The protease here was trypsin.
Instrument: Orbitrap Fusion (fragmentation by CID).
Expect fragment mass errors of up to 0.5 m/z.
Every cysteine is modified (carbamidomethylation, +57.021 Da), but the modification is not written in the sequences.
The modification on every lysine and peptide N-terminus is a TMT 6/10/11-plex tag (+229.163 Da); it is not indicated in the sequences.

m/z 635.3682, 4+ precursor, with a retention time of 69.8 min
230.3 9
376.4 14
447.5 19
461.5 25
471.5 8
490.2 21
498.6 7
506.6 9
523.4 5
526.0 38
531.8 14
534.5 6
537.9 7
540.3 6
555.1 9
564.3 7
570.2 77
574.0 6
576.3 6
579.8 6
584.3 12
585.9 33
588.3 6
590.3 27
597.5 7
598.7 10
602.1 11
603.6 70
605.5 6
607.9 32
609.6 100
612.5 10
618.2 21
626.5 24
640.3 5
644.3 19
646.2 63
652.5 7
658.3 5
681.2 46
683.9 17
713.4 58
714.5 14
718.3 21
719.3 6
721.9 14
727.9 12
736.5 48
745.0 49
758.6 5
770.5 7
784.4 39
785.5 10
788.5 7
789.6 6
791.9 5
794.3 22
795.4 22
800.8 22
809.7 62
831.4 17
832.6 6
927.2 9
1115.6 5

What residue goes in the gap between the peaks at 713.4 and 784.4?
Taking the difference yields 71.0, in agreement with alanine (A), residue mass 71.0.

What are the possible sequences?
- QLIEAHEQGKDIDLNK (confidence 0.99)

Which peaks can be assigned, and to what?
y1 (376.4), b6(2+) (461.5), y2 (490.2), b7(2+) (526.0), b10(3+) (531.8), b11(3+) (570.2), b3 (584.3), y11(3+) (585.9), y3 or y12-18(3+) (603.6), b12(3+) (607.9), y12(3+) or b9-18(2+) (609.6), b9(2+) (618.2), b13(3+) (646.2), y8(2+) (681.2), b4 (713.4), b4 isotope (714.5), y4 (718.3), y4 isotope (719.3), b15(3+) or y15-18(3+) (721.9), y15(3+) (727.9), y9(2+) (745.0), b5 (784.4), b5 isotope (785.5), y10(2+) (809.7), y5 (831.4)